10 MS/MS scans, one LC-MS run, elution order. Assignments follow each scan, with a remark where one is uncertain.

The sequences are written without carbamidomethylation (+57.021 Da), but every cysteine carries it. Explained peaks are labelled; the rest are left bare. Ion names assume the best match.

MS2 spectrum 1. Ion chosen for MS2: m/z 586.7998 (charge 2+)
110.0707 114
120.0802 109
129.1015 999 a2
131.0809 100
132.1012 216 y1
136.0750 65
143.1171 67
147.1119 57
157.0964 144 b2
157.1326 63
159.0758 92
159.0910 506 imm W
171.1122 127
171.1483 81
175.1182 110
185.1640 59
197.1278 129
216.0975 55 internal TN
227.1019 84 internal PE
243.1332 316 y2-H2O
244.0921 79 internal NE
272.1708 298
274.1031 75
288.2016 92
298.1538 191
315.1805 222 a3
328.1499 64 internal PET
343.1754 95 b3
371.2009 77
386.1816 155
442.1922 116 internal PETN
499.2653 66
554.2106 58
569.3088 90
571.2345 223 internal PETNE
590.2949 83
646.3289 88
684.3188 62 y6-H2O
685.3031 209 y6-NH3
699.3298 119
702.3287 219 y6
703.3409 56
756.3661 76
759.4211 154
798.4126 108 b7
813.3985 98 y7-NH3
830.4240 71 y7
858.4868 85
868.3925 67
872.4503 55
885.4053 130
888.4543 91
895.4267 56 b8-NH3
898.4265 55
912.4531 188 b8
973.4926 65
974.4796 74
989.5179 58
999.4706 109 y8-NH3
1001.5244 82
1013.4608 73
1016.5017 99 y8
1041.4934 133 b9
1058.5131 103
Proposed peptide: GVWKPETNEI, probability 99%
Precursor mass error: -2.0 ppm
Protein match: Trimeric intracellular cation channel type A (TMEM38A, Q9H6F2)
Location: 171-180

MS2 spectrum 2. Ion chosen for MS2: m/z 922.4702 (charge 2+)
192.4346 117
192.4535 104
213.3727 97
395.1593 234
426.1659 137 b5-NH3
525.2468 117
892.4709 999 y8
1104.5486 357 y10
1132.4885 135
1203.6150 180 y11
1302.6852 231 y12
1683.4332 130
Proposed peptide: QGEAGVVVPDPGYLMGVR, probability 60%

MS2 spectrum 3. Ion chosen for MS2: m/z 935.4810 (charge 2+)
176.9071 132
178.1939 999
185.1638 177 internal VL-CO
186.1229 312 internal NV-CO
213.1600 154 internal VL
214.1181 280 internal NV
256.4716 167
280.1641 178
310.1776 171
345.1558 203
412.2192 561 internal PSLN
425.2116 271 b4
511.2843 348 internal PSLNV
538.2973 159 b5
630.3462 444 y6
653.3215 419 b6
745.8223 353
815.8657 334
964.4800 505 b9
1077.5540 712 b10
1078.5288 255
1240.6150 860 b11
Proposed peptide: SLSHIDPDVLYPSLNVT, probability 90%
Precursor mass error: -2.4 ppm
Protein match: Alpha-1,3/1,6-mannosyltransferase ALG2 (ALG2, Q9H553)
Location: 190-206

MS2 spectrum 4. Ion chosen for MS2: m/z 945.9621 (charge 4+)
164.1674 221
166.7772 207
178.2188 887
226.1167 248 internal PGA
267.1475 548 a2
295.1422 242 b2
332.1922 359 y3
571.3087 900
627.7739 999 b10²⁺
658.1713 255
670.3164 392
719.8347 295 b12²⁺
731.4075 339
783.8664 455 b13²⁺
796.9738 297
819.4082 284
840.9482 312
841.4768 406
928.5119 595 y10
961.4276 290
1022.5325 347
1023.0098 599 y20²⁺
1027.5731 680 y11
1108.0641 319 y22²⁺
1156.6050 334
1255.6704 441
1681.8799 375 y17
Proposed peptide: FFSDKETFHDIAQVASEFPGAQ[Deamidated]HYVGGNAALIGQK, probability 65%

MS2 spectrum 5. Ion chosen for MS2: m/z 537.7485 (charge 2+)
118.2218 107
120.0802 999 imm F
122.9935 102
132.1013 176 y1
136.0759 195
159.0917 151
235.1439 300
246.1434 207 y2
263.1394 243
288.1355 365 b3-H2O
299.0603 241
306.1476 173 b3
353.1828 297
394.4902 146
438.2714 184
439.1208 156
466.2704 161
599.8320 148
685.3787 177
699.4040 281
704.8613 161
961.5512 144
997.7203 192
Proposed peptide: ASFMGSTFNI, probability 65%

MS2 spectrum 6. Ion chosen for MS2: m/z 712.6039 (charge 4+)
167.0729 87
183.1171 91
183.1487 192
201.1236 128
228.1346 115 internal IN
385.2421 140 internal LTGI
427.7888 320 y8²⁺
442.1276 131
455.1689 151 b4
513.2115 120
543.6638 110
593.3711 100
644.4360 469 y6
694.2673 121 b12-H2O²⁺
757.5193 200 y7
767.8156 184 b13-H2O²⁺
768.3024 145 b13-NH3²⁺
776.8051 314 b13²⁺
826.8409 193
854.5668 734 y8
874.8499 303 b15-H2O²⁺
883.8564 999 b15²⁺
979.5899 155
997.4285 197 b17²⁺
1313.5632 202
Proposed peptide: EGMHPNQEDHETFVDINPLTGIILK, probability 90%
Precursor mass error: -1.5 ppm
Protein match: Lysosome membrane protein 2 (SCARB2, Q14108)
Location: 354-378

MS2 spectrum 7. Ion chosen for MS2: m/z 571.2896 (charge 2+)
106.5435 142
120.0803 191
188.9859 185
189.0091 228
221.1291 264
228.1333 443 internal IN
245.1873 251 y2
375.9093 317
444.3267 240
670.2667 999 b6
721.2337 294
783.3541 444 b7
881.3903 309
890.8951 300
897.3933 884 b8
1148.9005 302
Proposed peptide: CPSPPMINLI, probability 65%

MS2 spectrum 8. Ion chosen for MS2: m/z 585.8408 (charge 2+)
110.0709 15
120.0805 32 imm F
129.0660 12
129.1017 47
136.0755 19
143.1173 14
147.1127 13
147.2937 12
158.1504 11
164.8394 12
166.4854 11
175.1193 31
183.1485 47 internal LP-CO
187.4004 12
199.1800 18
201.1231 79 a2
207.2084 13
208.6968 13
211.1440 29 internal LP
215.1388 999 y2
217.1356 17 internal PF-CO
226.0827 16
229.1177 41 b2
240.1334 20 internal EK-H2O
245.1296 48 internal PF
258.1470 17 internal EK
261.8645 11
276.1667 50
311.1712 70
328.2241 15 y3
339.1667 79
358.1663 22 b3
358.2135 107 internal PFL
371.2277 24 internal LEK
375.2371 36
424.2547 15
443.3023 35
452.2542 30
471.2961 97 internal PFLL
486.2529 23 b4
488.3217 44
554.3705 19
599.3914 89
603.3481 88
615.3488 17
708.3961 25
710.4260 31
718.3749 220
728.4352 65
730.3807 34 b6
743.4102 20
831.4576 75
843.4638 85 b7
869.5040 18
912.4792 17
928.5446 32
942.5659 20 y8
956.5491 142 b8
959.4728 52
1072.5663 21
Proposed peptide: DLEKPFLLPV, probability 99%
Precursor mass error: -2.2 ppm
Protein match: Elongation factor Tu, mitochondrial (TUFM, P49411)
Location: 256-265

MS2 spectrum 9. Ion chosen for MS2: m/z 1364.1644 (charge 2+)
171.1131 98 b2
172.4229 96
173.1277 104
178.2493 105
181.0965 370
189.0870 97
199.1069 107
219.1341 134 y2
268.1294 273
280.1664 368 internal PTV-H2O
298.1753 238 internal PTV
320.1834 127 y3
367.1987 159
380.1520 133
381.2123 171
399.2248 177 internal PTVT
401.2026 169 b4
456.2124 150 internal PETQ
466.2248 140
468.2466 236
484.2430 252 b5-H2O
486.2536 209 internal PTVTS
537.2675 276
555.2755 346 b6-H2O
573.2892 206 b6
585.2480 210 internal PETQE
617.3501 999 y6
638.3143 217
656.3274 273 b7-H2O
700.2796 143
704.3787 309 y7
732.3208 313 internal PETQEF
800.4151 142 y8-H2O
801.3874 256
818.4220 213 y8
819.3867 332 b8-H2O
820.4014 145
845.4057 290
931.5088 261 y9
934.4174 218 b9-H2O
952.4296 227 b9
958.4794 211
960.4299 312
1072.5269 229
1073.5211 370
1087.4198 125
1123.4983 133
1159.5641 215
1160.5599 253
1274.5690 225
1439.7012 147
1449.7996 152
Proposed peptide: GLETTATYDPETQEFILNSPTVTSI, probability 90%
Precursor mass error: -1.2 ppm
Protein match: Peroxisomal acyl-coenzyme A oxidase 1 (ACOX1, Q15067)
Location: 149-173

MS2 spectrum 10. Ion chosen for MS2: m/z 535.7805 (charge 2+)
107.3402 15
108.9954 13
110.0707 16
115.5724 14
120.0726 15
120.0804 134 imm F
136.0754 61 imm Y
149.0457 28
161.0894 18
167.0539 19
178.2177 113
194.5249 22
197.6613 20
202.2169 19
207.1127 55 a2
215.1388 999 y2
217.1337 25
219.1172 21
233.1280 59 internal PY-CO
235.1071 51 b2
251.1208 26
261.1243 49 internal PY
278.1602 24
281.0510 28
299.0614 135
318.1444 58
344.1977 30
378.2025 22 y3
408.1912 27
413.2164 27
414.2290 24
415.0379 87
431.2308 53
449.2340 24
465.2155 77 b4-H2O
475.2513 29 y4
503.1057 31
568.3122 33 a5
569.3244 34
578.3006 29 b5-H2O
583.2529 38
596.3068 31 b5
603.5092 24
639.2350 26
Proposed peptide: FSFTLPYPV, probability 95%
Precursor mass error: -1.9 ppm
Protein match: Very-long-chain (3R)-3-hydroxyacyl-CoA dehydratase 3 (HACD3, Q9P035)
Location: 310-318

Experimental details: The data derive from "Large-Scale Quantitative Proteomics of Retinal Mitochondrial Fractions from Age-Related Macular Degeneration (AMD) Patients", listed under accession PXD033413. Origin (species): Homo sapiens. Recorded for this sample: material: retinal pigment epithelium, organelle-enriched fraction; clinical group: early AMD (Minnesota Grading System stage 2). Protein cleavage by trypsin. Tandem mass spectra were obtained on Orbitrap Fusion Lumos.